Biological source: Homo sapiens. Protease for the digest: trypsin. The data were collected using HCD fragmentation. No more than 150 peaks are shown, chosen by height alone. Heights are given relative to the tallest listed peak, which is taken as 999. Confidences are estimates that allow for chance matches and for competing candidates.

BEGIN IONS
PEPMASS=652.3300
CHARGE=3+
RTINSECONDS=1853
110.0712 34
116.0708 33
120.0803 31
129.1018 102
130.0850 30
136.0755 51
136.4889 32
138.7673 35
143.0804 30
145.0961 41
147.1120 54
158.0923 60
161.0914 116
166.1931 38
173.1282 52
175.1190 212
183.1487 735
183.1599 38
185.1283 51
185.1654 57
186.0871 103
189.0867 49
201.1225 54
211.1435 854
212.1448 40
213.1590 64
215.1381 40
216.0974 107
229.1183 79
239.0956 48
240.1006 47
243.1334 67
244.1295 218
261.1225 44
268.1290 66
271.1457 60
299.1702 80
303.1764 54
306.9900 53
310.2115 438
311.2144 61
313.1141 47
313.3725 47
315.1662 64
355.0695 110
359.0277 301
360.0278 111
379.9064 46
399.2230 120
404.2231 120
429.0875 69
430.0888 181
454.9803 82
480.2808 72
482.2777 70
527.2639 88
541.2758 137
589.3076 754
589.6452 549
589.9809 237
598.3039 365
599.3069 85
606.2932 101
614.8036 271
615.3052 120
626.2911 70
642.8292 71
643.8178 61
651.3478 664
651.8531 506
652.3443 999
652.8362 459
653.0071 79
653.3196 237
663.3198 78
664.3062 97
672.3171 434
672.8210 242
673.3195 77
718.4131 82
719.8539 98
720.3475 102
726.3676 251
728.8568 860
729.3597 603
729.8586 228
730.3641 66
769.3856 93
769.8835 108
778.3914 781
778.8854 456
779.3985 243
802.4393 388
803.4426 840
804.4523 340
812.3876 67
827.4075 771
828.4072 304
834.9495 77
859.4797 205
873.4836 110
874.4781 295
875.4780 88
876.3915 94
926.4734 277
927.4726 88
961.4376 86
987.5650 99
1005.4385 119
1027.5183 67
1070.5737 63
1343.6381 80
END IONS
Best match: TSPLVLDSNTVTQGHTAGR at M+1 0.90
Chemical formula: C81H136N26O30 | Monoisotopic mass: 1952.9916 Da | Matched intensity: 56% | Cleavages seen: 14 of 18 | Measured neutral mass: 1953.968 Da (M+1 peak) | Order not shown by the fragments: T1-S2, P3-L4, S8-N9, A17-G18
Fragment assignments:
| m/z | ion |
|---|---|
| 110.0712 | imm H |
| 158.0923 | y1-NH3 |
| 161.0914 | a2 |
| 173.1282 | TV-CO internal |
| 175.1190 | y1 |
| 183.1487 | PL-CO internal |
| 185.1654 | LV-CO internal |
| 186.0871 | QG internal |
| 189.0867 | b2 |
| 201.1225 | TV internal |
| 211.1435 | PL internal |
| 212.1448 | PL internal iso1 |
| 213.1590 | LV internal |
| 216.0974 | NT internal |
| 229.1183 | LD internal |
| 268.1290 | b3-H2O |
| 271.1457 | y5^2+ |
| 303.1764 | y3 |
| 310.2115 | PLV internal |
| 311.2144 | PLV internal iso1 |
| 315.1662 | NTV internal |
| 399.2230 | b4 |
| 404.2231 | y4 |
| 480.2808 | b5-H2O |
| 541.2758 | y5 |
| 589.3076 | y17^3+ |
| 589.6452 | y17^3+ iso1 |
| 589.9809 | y17^3+ iso2 |
| 598.3039 | y6 |
| 599.3069 | y6 iso1 |
| 606.2932 | y12-NH3^2+ |
| 614.8036 | y12^2+ |
| 615.3052 | y12^2+ iso1 |
| 663.3198 | y13-H2O^2+ |
| 672.3171 | y13^2+ |
| 672.8210 | y13^2+ iso1 |
| 673.3195 | y13^2+ iso2 |
| 719.8539 | y14-H2O^2+ |
| 720.3475 | y14-NH3^2+ |
| 726.3676 | y7 |
| 728.8568 | y14^2+ |
| 729.3597 | y14^2+ iso1 |
| 729.8586 | y14^2+ iso2 |
| 730.3641 | y14^2+ iso3 |
| 769.3856 | y15-H2O^2+ |
| 769.8835 | y15-NH3^2+ |
| 778.3914 | y15^2+ |
| 827.4075 | y8 |
| 828.4072 | y8 iso1 |
| 926.4734 | y9 |
| 927.4726 | y9 iso1 |
| 1027.5183 | y10 |
| 1343.6381 | y13 |